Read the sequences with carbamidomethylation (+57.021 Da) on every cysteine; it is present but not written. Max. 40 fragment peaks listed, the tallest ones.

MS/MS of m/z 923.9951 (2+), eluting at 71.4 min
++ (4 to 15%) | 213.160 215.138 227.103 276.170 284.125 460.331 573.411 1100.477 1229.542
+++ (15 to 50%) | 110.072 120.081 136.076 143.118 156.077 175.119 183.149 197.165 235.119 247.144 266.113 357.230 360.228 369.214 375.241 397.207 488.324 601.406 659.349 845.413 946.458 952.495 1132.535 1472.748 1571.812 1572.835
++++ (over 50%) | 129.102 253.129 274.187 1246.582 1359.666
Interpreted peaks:
120.081	Imm-F
175.119	y1
213.160	internal VL
247.144	internal FV
274.187	y2
276.170	b2
357.230	b3-18
360.228	internal FVL
375.241	b3
460.331	a4
488.324	b4
573.411	a5
601.406	b5
659.349	y6
845.413	y8
946.458	y9
1132.535	y10
1229.542	y11-17
1246.582	y11
1359.666	y12
1472.748	y13
1571.812	y14
What it could be:
1) KFVLINWTGEGVNDVR | 0.99
Modifications: none
Source protein: Drebrin-like protein (DBNL, Q9UJU6)
Organism: Homo sapiens

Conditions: The sample material stems from Homo sapiens. Sample details: material: liver tissue; method: LC-MS/MS, Q Exactive HF. The peptide ions were fragmented by HCD.